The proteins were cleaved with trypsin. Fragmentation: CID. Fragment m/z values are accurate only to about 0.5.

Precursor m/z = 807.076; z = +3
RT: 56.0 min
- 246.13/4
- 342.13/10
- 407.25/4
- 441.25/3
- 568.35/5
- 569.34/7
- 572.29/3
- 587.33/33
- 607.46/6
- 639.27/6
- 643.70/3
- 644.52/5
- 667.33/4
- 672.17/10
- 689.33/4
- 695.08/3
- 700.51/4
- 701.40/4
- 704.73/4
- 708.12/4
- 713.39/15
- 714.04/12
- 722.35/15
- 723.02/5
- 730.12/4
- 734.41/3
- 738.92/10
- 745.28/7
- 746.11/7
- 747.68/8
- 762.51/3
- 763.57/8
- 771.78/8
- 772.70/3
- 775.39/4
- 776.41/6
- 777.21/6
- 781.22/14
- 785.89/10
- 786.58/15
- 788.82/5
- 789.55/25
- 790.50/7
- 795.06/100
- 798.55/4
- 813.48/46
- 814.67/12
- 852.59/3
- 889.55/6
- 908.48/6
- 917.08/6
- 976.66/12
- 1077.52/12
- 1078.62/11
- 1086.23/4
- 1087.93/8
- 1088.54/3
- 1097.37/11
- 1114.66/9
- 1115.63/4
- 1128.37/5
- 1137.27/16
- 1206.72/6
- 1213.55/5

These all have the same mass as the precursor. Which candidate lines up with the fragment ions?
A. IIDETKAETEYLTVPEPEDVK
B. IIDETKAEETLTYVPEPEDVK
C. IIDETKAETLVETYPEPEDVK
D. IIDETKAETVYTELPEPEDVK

C. Matched b and y ion counts: 13 for A, 13 for B, 21 for C and 14 for D.

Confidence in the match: firm, 99%
Matched peaks: {"587.33": "y5", "813.48": "y7", "407.25": "y7++", "976.66": "y8", "1077.52": "y9", "1206.72": "y10", "1097.37": "y19++", "342.13": "b3", "572.29": "b5", "700.51": "b6", "1114.66": "b10", "607.46": "b11++", "672.17": "b12++", "722.35": "b13++", "852.59": "b15++", "917.08": "b16++", "1137.27": "b20++", "569.34": "y5-H2O", "713.39": "b13-H2O++", "795.06": "b14-H2O++", "1087.93": "b19++ or y19-H2O++", "814.67": "y7 13C", "1115.63": "b10 13C"}